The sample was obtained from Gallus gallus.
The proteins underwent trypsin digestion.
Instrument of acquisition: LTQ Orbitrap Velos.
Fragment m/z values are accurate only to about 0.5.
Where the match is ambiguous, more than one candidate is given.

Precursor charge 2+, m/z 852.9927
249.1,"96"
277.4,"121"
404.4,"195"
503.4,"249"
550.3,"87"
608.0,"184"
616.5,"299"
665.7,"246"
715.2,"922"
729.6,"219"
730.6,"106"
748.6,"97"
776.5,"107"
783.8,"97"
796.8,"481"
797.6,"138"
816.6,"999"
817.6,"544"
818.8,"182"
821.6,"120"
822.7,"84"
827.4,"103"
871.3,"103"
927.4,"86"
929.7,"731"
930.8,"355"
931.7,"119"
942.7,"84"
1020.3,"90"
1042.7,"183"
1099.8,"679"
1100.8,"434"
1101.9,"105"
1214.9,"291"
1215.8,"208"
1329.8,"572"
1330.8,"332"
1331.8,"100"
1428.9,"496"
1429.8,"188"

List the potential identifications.
IYVDDGLISLLVKEK (almost certain)

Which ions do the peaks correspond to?
249.1 (a2), 277.4 (b2), 404.4 (y3), 503.4 (y4), 550.3 (y10^2), 608.0 (y11^2), 616.5 (y5), 665.7 (y12^2), 715.2 (y13^2), 729.6 (y6), 730.6 (y6 iso1), 776.5 (b7), 796.8 (y14^2), 816.6 (y7), 817.6 (y7 iso1), 929.7 (y8), 930.8 (y8 iso1), 1042.7 (y9), 1099.8 (y10), 1100.8 (y10 iso1), 1214.9 (y11), 1215.8 (y11 iso1), 1329.8 (y12), 1330.8 (y12 iso1), 1428.9 (y13)

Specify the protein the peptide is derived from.
Pyruvate kinase PKM (PKM, P00548), residues 173 to 187 (not unique: other genes encoding it, 1).